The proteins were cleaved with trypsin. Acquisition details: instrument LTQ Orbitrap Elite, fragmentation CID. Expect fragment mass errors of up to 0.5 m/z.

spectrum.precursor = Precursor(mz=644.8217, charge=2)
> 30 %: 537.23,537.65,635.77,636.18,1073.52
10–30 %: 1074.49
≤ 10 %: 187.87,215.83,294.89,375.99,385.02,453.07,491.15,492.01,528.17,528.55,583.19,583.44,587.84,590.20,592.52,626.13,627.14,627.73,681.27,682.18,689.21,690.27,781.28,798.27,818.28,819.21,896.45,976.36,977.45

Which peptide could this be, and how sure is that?
1) NTPSAEVVDQTK - 99%

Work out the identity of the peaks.
491.15 is y4, 590.20 is y5, 818.28 is y7, 1073.52 is y10, 537.23 is y10(2+), 587.84 is y11(2+), 215.83 is b2, 798.27 is b8, 635.77 is precursor-18(2+), 492.01 is y4 13C, 819.21 is y7 13C, 1074.49 is y10 13C

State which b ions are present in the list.
b2 and b8.